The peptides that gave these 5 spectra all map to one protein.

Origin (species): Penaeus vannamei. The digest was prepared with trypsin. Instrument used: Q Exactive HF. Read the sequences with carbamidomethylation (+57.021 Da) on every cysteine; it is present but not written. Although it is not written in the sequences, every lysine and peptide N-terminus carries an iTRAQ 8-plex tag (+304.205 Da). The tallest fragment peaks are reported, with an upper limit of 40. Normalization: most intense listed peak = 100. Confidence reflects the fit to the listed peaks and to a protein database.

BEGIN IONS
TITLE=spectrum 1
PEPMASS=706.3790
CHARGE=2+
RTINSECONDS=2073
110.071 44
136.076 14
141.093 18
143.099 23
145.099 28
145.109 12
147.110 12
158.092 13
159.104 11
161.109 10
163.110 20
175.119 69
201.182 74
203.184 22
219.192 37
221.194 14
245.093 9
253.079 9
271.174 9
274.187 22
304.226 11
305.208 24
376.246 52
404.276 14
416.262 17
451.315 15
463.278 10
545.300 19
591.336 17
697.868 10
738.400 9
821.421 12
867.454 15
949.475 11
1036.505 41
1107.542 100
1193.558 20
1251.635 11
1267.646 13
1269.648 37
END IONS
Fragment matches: [(175.119, "y1 +R"), (416.262, "y3 +QL"), (545.300, "y4 +E"), (821.421, "y6 +FE"), (949.475, "y7 +Q"), (1036.505, "y8 +S"), (376.246, "b1 +A"), (463.278, "b2 +S"), (591.336, "b3 +Q"), (738.400, "b4 +F"), (867.454, "b5 +E"), (158.092, "y1-NH3"), (271.174, "y2-NH3"), (1107.542, "b7-NH3"), (697.868, "prec-NH3++")]
Proposed sequence: ASQFEEQLR
Confidence: 0.99

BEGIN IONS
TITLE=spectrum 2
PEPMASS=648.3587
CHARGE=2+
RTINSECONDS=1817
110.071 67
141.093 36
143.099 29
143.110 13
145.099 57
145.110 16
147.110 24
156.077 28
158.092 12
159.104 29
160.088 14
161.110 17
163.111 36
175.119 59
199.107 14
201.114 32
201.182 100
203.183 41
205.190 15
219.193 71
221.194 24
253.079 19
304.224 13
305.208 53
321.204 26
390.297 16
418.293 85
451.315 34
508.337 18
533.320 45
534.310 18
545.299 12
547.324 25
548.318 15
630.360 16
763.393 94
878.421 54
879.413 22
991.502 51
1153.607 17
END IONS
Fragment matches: [(175.119, "y1 +R"), (547.324, "y5"), (763.393, "y7 +SE"), (878.421, "y8 +N[Deamidated]"), (418.293, "b1 +L"), (533.320, "b2 +N[Deamidated]"), (158.092, "y1-NH3"), (390.297, "a1")]
Proposed sequence: LN[Deamidated]SELTSAR
Confidence: 0.99

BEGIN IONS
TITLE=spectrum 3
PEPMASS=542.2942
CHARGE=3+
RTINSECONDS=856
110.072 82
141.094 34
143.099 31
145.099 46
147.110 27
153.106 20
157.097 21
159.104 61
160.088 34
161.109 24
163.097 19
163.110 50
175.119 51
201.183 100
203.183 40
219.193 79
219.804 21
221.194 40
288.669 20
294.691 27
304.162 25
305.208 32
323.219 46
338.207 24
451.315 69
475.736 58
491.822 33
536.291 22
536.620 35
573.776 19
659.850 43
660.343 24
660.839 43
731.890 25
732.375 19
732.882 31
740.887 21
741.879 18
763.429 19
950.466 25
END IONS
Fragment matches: [(451.315, "y1 +K"), (294.691, "y2++ +H"), (288.669, "b2++ +RD"), (338.207, "b3++ +V"), (950.466, "b5 +CD"), (475.736, "b5++"), (573.776, "y7-H2O++"), (536.291, "prec-H2O+++"), (536.620, "prec-NH3+++"), (110.072, "imm(H)")]
Proposed sequence: RDVCDSHK
Confidence: 0.95

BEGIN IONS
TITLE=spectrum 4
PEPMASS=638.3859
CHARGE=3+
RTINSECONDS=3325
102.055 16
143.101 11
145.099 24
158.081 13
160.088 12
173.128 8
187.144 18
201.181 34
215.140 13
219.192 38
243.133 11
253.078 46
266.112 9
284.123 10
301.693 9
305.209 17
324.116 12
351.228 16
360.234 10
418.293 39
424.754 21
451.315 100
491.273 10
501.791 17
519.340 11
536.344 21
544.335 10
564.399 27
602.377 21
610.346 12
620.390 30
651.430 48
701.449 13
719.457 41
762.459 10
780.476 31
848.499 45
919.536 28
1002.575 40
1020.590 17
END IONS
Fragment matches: [(451.315, "y1 +K"), (564.399, "y2 +L"), (651.430, "y3 +S"), (780.476, "y4 +E"), (418.293, "b1 +I"), (519.340, "b2 +T"), (620.390, "b3 +T"), (719.457, "b4 +V"), (848.499, "b5 +E"), (919.536, "b6 +A"), (1020.590, "b7 +T"), (762.459, "y4-H2O"), (602.377, "b3-H2O"), (701.449, "b4-H2O"), (1002.575, "b7-H2O"), (187.144, "int TL-CO"), (215.140, "int TL"), (243.133, "int LE"), (102.055, "imm(E)"), (305.209, "intact tag")]
Proposed sequence: ITTVEATLESLK
Confidence: 0.99

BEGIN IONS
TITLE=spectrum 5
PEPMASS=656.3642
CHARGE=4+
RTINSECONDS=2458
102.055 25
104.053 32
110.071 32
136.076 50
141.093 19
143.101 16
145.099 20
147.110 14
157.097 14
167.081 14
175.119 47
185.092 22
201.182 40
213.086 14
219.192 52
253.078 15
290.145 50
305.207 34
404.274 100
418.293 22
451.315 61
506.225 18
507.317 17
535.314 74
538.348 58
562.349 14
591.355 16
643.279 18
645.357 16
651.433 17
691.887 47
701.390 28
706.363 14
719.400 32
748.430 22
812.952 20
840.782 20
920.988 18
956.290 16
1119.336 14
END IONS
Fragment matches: [(451.315, "y1 +K"), (538.348, "y2 +S"), (651.433, "y3 +I"), (591.355, "b5++"), (691.887, "b7++ +SN"), (748.430, "b8++ +L"), (812.952, "b9++ +E"), (920.988, "b11++ +SE"), (102.055, "imm(E)"), (104.053, "imm(M)")]
Proposed sequence: KEESVSNLESEMISK
Confidence: 0.99

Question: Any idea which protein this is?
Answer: Protein lava lamp (C7M84_006268, A0A423TFB8).